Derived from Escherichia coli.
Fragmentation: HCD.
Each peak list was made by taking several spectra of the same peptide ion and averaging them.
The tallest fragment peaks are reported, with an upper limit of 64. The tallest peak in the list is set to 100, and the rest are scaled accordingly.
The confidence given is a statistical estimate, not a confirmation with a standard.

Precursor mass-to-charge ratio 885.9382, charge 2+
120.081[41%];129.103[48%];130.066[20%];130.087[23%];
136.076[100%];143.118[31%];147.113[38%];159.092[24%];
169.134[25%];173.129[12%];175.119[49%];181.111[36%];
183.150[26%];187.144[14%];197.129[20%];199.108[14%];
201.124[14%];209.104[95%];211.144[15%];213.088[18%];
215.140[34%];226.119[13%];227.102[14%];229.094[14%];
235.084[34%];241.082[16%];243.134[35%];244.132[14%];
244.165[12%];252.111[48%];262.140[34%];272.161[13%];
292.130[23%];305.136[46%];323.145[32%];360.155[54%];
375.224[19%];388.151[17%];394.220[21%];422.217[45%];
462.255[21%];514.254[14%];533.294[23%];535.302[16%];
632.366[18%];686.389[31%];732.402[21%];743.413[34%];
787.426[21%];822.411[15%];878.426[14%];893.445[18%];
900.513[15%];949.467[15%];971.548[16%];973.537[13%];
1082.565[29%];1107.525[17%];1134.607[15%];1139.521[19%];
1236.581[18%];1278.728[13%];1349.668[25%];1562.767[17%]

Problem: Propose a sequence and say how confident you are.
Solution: HANVLESAAMDVASLDK
Probability correct: 0.99

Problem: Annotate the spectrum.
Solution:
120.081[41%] unknown;129.103[48%] y1-H2O;130.066[20%] unknown;130.087[23%] y1-NH3;
136.076[100%] unknown;143.118[31%] unknown;147.113[38%] y1;159.092[24%] unknown;
169.134[25%] unknown;173.129[12%] unknown;175.119[49%] unknown;181.111[36%] a2;
183.150[26%] unknown;187.144[14%] unknown;197.129[20%] unknown;199.108[14%] unknown;
201.124[14%] unknown;209.104[95%] b2;211.144[15%] unknown;213.088[18%] unknown;
215.140[34%] unknown;226.119[13%] unknown;227.102[14%] unknown;229.094[14%] unknown;
235.084[34%] unknown;241.082[16%] unknown;243.134[35%] unknown;244.132[14%] y2-H2O;
244.165[12%] unknown;252.111[48%] unknown;262.140[34%] y2;272.161[13%] int(ASL);
292.130[23%] unknown;305.136[46%] b3-H2O;323.145[32%] b3;360.155[54%] unknown;
375.224[19%] y3;388.151[17%] unknown;394.220[21%] a4;422.217[45%] b4;
462.255[21%] y4;514.254[14%] unknown;533.294[23%] y5;535.302[16%] b5;
632.366[18%] y6;686.389[31%] unknown;732.402[21%] unknown;743.413[34%] unknown;
787.426[21%] unknown;822.411[15%] b8;878.426[14%] y8;893.445[18%] b9;
900.513[15%] unknown;949.467[15%] y9;971.548[16%] unknown;973.537[13%] unknown;
1082.565[29%] unknown;1107.525[17%] y11;1134.607[15%] unknown;1139.521[19%] b11;
1236.581[18%] y12;1278.728[13%] unknown;1349.668[25%] y13;1562.767[17%] y15

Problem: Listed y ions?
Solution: y1, y2, y3, y4, y5, y6, y8, y9, y11, y12, y13 and y15.

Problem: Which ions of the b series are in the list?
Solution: b2, b3, b4, b5, b8, b9 and b11.

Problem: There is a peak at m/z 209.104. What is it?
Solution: You are looking at b2 at m/z 209.104, which corresponds to the first 2 residues (HA), charge 1+.